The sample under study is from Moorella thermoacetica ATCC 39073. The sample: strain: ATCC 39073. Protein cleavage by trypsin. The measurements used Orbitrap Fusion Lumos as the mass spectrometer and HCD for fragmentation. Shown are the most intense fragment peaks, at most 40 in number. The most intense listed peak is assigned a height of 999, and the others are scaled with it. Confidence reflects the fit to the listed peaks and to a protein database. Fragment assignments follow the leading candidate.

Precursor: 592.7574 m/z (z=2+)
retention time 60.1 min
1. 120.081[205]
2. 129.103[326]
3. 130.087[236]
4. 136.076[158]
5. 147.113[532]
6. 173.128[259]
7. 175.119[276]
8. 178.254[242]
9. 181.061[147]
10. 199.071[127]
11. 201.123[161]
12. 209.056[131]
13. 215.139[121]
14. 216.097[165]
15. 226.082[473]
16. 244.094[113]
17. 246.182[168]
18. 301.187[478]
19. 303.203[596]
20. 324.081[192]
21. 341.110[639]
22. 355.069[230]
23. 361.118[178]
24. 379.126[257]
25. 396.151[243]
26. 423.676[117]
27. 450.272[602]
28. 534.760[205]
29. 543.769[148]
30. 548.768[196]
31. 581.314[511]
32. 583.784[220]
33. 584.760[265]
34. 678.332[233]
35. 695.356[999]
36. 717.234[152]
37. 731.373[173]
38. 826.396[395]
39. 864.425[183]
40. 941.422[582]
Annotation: 695.36 y6, 341.11 b3-H2O, 450.27 y4, 303.20 y3, 941.42 y8, 147.11 y1, 581.31 y5, 226.08 b2-H2O, 826.40 y7, 129.10 y1-H2O, 130.09 y1-NH3, 678.33 y6-NH3, 120.08 Imm-F, 361.12 int NDM, 246.18 y2, 216.10 a2, 717.23 b6-H2O, 244.09 b2
Peptide call: ENDMNMFGVK (very strong)
Mods: none; Elemental formula: C49H77N13O17S2; Monoisotopic mass: 1183.5002 Da; Precursor mass error: +0.1 ppm; Bond coverage: 8 of 9; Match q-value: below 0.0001; Residues whose order the peaks leave open: E1-N2